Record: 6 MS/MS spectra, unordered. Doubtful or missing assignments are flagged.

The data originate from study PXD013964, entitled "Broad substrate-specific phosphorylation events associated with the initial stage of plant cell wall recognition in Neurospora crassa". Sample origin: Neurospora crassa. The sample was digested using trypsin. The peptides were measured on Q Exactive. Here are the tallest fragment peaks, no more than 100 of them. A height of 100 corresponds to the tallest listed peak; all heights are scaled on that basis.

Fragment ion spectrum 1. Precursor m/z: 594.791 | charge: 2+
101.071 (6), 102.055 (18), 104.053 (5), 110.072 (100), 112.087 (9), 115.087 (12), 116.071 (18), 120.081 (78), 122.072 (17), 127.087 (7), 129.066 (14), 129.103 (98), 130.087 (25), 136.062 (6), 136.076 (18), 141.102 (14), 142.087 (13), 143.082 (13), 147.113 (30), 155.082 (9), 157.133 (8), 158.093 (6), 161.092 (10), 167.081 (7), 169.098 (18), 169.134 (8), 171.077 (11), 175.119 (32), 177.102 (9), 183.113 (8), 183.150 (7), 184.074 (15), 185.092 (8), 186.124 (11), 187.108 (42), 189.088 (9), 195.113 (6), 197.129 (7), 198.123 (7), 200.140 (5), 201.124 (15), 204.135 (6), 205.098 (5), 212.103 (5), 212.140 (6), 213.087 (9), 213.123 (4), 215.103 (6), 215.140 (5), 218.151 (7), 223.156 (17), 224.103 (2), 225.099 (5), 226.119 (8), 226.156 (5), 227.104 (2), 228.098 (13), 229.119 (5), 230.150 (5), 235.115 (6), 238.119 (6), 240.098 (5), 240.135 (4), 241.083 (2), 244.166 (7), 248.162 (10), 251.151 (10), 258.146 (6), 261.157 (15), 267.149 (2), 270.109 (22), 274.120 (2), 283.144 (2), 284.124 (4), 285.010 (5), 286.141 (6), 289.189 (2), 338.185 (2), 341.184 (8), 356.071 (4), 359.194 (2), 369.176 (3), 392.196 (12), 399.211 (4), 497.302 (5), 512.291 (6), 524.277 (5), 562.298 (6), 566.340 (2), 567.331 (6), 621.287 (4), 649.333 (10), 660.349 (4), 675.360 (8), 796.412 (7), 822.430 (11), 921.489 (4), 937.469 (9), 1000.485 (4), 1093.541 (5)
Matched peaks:
147.113	y1 +K
204.135	y2 +G
261.157	y3 +G
392.196	y4 +M
562.298	y6 +GL
649.333	y7 +S
796.412	y8 +F
1000.485	y10 +GF
189.088	b2 +ST
129.103	y1-H2O
130.087	y1-NH3
186.124	y2-H2O
187.108	y2-NH3
171.077	b2-H2O
228.098	b3-H2O
161.092	a2
240.135	internal-SGL-H2O
258.146	internal-SGL
104.053	immonium M
120.081	immonium F
Sequence: STGFFSGLMGGK [0.99]
Formula: C53H81N13O16S | Explained intensity: 36% | Protein's organism: Neurospora crassa | Precursor neutral mass: 1187.567 Da | Stretches of unproven order: S1-T2, G3-F4, G7-L8

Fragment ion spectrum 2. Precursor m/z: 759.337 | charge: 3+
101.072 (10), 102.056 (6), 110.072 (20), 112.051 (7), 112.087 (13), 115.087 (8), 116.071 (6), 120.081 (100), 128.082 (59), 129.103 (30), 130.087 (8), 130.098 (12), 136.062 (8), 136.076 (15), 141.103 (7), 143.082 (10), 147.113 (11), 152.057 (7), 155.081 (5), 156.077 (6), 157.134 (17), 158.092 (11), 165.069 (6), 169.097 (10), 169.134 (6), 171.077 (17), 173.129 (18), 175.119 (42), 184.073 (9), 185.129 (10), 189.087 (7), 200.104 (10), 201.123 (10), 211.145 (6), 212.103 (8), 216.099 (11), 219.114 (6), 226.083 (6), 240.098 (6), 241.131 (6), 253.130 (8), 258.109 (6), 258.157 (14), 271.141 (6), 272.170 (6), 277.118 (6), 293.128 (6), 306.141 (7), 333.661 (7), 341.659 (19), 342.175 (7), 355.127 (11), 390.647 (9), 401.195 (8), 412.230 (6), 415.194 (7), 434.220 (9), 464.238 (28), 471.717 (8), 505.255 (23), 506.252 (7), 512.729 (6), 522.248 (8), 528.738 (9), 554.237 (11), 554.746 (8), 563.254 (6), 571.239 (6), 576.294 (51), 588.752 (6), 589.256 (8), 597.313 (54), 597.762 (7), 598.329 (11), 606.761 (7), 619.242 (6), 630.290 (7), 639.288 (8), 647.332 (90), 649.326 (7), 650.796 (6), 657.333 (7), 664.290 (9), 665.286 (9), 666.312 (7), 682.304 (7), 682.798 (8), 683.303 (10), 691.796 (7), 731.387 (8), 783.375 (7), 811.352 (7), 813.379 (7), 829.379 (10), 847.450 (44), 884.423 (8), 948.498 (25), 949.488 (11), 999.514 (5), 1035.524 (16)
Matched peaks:
175.119	y1 +R
597.313	y5
783.375	y7 +AD
884.423	y8 +T
650.796	y12++
158.092	y1-NH3
412.230	b4-H3PO4
664.290	b6-H2O
731.387	b7-H3PO4
811.352	b7-H2O
110.072	immonium H
112.087	immonium R-NH3
120.081	immonium F
Sequence: RSS[+79.9663]VATFFTNNSTADPTSHR [0.45] / RS[+79.9663]SVATFFTNNSTADPTSHR [0.40]
Protein's organism: Neurospora crassa | Precursor neutral mass: 2274.989 Da

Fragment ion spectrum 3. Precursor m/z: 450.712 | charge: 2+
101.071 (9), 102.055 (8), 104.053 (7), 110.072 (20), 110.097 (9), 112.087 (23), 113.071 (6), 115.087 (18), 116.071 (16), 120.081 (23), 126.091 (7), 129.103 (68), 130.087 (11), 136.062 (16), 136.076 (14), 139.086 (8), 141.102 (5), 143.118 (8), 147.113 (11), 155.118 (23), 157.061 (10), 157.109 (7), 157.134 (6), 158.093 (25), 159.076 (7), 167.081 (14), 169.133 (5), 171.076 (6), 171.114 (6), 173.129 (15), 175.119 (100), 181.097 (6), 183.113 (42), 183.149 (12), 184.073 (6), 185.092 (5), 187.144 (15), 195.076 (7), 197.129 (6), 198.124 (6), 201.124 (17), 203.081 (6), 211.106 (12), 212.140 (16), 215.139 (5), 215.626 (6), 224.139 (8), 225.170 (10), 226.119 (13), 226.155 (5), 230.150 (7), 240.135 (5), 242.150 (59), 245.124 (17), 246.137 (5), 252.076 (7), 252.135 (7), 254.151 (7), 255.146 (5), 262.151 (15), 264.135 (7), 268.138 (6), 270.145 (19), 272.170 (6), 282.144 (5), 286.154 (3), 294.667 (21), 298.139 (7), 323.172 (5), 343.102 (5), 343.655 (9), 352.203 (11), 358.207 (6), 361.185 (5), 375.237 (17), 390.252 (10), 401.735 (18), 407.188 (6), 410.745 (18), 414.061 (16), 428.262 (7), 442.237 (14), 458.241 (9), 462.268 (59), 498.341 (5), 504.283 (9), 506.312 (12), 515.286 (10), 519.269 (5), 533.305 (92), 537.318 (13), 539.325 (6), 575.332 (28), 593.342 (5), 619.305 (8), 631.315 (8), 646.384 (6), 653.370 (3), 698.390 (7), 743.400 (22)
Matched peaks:
175.119	y1 +R
262.151	y2 +S
375.237	y3 +L
462.268	y4 +S
533.305	y5 +A
646.384	y6 +L
157.109	y1-H2O
158.093	y1-NH3
245.124	y2-NH3
358.207	y3-NH3
157.061	b2-H3PO4
270.145	b3-H3PO4
112.087	immonium R-NH3
Sequence: SS[+79.9663]LASLSR [0.75] / S[+79.9663]SLASLSR [0.25]
Protein's organism: Neurospora crassa | Precursor neutral mass: 899.409 Da

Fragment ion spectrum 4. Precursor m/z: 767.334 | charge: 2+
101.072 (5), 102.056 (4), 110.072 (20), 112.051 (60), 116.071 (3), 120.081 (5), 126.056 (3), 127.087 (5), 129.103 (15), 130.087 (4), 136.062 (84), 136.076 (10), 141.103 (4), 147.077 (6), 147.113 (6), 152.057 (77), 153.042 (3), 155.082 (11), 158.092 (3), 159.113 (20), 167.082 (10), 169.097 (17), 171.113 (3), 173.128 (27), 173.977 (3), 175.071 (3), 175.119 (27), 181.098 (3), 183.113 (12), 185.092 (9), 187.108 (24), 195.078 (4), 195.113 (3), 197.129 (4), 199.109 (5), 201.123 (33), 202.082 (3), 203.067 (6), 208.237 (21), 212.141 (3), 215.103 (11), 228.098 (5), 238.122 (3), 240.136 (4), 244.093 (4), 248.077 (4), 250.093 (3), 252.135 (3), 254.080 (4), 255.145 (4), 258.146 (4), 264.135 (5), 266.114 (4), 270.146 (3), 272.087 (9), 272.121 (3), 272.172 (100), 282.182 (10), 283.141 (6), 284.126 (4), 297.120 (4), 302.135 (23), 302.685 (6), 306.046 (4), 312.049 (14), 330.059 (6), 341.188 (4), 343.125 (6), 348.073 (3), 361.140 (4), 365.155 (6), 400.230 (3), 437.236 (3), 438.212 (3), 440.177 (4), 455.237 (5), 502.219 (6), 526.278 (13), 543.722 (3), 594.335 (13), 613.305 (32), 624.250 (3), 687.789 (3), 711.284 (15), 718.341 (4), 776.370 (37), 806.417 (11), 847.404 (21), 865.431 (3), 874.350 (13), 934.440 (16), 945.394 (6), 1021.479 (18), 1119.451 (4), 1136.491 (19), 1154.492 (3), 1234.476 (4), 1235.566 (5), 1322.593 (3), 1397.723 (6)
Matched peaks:
175.119	y1 +R
272.172	y2 +P
624.250	y5 +ANS[+79.9663]
711.284	y6 +S
874.350	y7 +Y
945.394	y8 +A
1119.451	y10 +SS
1234.476	y11 +D
201.123	b2 +IS
158.092	y1-NH3
255.145	y2-NH3
455.237	y4-H3PO4
526.278	y5-H3PO4
613.305	y6-H3PO4
776.370	y7-H3PO4
847.404	y8-H3PO4
934.440	y9-H3PO4
1021.479	y10-H3PO4
1136.491	y11-H3PO4
1235.566	y12-H3PO4
1322.593	y13-H3PO4
183.113	b2-H2O
282.182	b3-H2O
173.128	a2
718.341	parent-H3PO4++
147.077	internal-SS-CO
159.113	internal-SV-CO
169.097	internal-SV-H2O
175.071	internal-SS
187.108	internal-SV
203.067	internal-DS
215.103	internal-VD
284.126	internal-SVD-H2O
302.135	internal-SVD
136.076	immonium Y
Sequence: ISVDSSAYSANS[+79.9663]PR [0.99]
Formula: C60H97N18O27P | Explained intensity: 50% | Protein's organism: Neurospora crassa | Precursor neutral mass: 1532.653 Da | Stretches of unproven order: I1-S2, A10-S12

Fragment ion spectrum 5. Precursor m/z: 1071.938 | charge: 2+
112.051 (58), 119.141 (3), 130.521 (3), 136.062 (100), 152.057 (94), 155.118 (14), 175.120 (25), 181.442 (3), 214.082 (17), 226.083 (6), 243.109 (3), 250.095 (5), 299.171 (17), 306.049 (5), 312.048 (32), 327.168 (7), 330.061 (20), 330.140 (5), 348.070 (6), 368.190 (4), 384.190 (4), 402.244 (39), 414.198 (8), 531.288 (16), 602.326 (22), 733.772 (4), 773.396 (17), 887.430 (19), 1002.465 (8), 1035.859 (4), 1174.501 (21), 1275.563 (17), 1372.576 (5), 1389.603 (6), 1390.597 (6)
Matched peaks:
175.120	y1 +R
402.244	y4 +GGL
531.288	y5 +E
602.326	y6 +A
773.396	y8 +GN
887.430	y9 +N
1002.465	y10 +D
1174.501	y12 +GD
1275.563	y13 +T
1389.603	y14 +N
1372.576	y14-NH3
214.082	b3-H2O
327.168	b4-H2O
414.198	b5-H3PO4
243.109	internal-GGQ
1390.597	y14 13C
Sequence: SGSIS[+79.9663]GGQNTGDDNGNAEGGLR [0.50] / SGS[+79.9663]ISGGQNTGDDNGNAEGGLR [0.40] / S[+79.9663]GSISGGQNTGDDNGNAEGGLR [0.05]
Protein's organism: Neurospora crassa | Precursor neutral mass: 2141.861 Da

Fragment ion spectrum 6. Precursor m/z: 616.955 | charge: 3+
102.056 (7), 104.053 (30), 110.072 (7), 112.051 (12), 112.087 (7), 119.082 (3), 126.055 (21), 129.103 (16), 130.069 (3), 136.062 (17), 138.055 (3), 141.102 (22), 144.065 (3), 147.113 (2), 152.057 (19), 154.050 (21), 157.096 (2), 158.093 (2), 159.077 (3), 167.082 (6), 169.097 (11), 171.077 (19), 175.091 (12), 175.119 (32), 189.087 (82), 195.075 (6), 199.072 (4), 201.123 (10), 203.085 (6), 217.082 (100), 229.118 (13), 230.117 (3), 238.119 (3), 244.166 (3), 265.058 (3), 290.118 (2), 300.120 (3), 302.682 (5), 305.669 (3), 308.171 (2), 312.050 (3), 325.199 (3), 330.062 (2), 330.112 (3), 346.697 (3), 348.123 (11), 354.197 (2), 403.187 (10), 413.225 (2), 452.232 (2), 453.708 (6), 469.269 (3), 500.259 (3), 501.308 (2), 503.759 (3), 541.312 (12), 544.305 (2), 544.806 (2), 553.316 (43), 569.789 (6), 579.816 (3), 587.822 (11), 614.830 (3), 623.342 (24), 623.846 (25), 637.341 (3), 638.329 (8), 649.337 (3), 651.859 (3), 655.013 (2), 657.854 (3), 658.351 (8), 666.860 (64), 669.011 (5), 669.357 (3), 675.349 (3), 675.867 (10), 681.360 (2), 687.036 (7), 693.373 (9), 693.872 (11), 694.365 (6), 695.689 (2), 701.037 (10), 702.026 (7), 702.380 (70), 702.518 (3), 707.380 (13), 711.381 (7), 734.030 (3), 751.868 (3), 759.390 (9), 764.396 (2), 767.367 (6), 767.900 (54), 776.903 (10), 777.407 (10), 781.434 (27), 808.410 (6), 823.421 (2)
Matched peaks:
175.119	y1 +R
413.225	y3 +HT
500.259	y4 +S
781.434	y7 +PAL
469.269	y8++ +R
553.316	y10++ +PA
217.082	b2 +SE
348.123	b3 +M
158.093	y1-NH3
544.305	y10-H2O++
544.806	y10-NH3++
587.822	y11-H3PO4++
623.342	y12-H3PO4++
666.860	y13-H3PO4++
702.380	y14-H3PO4++
767.900	y15-H3PO4++
199.072	b2-H2O
330.112	b3-H2O
189.087	a2
141.102	internal-PA-CO
159.077	internal-AS
169.097	internal-PA
175.091	internal-MA-CO
201.123	internal-LS
203.085	internal-MA
265.058	internal-S[+79.9663]P
290.118	internal-MAS
325.199	internal-PAR
102.056	immonium E
104.053	immonium M
110.072	immonium H
112.087	immonium R-NH3
623.846	y12-H3PO4++ 13C
Sequence: SEMASAS[+79.9663]PARPALSHTR [0.99]
Formula: C72H122N25O28PS | Explained intensity: 62% | Protein's organism: Neurospora crassa | Precursor neutral mass: 1847.843 Da | Stretches of unproven order: S1-E2, A4-S7, P8-A9, P11-L13, H15-T16